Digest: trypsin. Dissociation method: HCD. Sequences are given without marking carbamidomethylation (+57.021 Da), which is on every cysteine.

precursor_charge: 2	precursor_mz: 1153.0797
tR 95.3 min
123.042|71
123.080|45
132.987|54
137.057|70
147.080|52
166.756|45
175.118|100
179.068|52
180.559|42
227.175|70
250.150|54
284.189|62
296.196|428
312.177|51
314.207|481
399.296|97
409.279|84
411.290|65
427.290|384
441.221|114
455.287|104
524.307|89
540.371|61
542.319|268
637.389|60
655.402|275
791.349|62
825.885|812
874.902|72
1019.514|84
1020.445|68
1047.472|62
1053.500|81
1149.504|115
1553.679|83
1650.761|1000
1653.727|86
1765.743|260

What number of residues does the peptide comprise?
20 residues.

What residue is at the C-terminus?
R, that is, arginine.

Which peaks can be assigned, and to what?
- y1 +R, 175.118
- y2 +H, 312.177
- y3 +E, 441.221
- y8, 1020.445
- y9 +E, 1149.504
- y13, 1553.679
- y14 +P, 1650.761
- y14²⁺, 825.885
- b3 +ISL, 314.207
- b4 +L, 427.290
- b5 +L, 540.371
- b6 +D, 655.402
- b3-H2O, 296.196
- b4-H2O, 409.279
- b6-H2O, 637.389
- a4, 399.296
- int. LL, 227.175
- int. LLLD, 455.287

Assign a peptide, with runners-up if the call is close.
  ISLLLDPGSFLESDMFVEHR [almost certain]